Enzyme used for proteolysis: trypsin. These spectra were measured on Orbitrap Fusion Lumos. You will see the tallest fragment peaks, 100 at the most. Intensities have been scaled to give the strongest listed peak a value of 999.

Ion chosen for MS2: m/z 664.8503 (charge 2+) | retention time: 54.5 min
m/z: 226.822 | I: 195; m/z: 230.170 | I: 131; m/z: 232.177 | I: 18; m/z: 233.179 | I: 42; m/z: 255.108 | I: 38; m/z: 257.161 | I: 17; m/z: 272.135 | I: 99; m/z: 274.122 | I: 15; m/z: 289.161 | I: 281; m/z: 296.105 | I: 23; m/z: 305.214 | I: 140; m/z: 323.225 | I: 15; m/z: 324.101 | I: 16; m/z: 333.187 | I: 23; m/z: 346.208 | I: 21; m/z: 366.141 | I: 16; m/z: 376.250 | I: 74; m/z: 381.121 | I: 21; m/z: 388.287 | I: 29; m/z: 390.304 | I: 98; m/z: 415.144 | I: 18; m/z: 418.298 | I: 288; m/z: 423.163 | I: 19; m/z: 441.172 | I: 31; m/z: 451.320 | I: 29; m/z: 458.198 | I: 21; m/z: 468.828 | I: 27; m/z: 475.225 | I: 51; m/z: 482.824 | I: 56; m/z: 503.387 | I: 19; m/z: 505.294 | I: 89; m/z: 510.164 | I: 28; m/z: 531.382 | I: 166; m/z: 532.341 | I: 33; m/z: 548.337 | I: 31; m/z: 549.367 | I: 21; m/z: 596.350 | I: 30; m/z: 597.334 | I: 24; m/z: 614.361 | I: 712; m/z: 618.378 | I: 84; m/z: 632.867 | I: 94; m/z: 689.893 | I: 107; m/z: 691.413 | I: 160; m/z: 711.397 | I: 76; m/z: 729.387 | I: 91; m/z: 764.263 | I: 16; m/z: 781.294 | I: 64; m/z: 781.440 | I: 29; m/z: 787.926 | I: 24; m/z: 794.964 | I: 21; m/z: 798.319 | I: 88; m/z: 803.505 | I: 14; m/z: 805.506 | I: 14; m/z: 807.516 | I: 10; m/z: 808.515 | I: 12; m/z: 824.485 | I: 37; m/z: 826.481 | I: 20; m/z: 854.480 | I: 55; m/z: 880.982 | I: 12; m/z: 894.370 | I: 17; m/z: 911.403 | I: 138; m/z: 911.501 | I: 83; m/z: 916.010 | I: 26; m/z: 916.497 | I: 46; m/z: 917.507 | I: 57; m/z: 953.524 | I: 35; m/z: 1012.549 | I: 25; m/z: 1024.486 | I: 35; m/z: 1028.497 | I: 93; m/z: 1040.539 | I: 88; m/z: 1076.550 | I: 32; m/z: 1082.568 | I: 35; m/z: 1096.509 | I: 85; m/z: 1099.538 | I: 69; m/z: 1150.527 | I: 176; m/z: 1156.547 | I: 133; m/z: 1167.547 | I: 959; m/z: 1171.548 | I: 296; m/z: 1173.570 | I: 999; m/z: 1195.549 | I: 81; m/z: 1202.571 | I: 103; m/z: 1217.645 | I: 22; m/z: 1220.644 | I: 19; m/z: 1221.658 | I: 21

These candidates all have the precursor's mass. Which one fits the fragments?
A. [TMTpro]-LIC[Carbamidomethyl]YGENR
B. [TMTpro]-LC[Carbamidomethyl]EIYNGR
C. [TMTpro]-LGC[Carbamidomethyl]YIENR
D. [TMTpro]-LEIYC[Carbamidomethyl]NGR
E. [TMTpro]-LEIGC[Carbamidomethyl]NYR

Chosen: A ([TMTpro]-LIC[Carbamidomethyl]YGENR). b and y ions matched to peaks: 10 for A, 2 for B, 5 for C, 2 for D and 2 for E.

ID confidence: 0.99
Identified fragments: 418.298 [b1], 289.161 [y2], 531.382 [b2], 691.413 [b3], 305.214 [intact tag], 911.403 [y7], 272.135 [y2-NH3], 390.304 [a1], 1040.539 [b6], 798.319 [y6], 911.501 [b5], 781.294 [y6-NH3], 854.480 [b4], 475.225 [y4], 510.164 [int. C[Carbamidomethyl]YGE], 1012.549 [a6], 381.121 [int. C[Carbamidomethyl]YG], 458.198 [y4-NH3], 826.481 [a4], 503.387 [a2], 894.370 [y7-NH3]
Probable co-eluting peptide: [TMTpro]-INK[TMTpro]PSDDPLASAR, 3+, precursor 664.72. Ions: 333.187 [y3], 532.341 [b2], 614.361 [y6], 729.387 [y7], 1028.497 [y10]